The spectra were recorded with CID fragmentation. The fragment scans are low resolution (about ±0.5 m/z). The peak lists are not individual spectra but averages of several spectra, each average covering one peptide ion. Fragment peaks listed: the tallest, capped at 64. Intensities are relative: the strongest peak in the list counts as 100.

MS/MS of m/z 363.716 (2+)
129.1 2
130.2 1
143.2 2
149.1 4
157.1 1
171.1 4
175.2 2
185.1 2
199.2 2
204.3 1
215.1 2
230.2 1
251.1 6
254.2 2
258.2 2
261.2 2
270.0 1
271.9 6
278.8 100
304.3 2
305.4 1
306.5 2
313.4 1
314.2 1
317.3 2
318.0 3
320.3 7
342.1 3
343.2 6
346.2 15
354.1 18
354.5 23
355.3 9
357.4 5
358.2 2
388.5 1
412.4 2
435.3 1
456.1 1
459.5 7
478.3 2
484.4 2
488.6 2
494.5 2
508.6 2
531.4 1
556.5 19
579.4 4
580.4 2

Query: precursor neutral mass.
That works out to 725.417 Da: (m/z − 1.00728) × 2.

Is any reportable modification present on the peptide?
The answer is no.

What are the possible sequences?
GLPANVR
ID confidence: probable

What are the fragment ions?
175.2 y1+, 459.5 y4+, 556.5 y5+, 278.8 y5++, 171.1 b2+, 143.2 a2+, 354.5 parent-H2O++

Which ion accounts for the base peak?
The ion observed at m/z 278.8 is y5++. It represents the last 5 residues (PANVR), charge 2+.